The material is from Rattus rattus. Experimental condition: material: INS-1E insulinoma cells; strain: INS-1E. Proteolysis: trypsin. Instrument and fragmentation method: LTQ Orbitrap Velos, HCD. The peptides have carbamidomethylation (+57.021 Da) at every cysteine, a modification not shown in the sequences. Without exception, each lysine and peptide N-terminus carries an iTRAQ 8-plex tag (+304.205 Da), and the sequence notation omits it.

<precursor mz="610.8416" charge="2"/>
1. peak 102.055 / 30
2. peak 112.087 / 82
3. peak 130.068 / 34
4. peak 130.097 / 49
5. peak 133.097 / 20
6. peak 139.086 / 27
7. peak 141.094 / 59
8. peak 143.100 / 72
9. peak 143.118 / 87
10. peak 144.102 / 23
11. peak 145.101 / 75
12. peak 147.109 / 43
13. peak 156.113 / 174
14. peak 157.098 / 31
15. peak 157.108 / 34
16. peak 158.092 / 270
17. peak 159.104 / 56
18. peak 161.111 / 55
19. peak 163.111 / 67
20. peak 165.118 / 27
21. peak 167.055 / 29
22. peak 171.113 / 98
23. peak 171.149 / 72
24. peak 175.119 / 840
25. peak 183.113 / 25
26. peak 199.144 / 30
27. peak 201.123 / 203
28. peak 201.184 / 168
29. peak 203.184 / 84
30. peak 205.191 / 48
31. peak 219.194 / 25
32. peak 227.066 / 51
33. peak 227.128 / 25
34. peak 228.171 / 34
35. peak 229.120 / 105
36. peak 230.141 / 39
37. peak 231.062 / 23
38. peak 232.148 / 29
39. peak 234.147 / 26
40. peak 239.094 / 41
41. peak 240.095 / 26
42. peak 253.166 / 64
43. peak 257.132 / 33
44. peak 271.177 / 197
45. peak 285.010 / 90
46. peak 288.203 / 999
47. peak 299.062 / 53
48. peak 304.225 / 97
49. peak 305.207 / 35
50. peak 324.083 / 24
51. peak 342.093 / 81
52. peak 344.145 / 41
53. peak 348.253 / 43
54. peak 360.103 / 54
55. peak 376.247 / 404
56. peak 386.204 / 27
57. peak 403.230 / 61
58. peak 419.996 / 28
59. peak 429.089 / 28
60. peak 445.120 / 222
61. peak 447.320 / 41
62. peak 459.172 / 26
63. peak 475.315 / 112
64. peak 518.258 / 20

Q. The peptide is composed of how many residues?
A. Residues: 8.

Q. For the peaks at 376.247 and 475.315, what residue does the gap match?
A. The gap comes to 99.068. The residue that fits is valine (V), residue mass 99.068.

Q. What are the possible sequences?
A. {"AVVEDDLR": 0.99}

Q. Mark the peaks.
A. 102.055 = E immonium; 112.087 = R-17 immonium; 157.108 = y1-18; 158.092 = y1-17; 171.149 = int. VV-28; 175.119 = y1; 199.144 = int. VV; 201.123 = int. VE-28; 229.120 = int. VE; 231.062 = int. DD; 271.177 = y2-17; 288.203 = y2; 342.093 = int. EDD-18; 344.145 = int. VED; 348.253 = a1; 360.103 = int. EDD; 376.247 = b1; 386.204 = y3-17; 403.230 = y3; 447.320 = a2; 459.172 = int. VEDD; 475.315 = b2; 518.258 = y4

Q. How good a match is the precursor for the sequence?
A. We calculate m/z 610.8430, so the error is -2.4 ppm.

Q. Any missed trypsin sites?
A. There are none.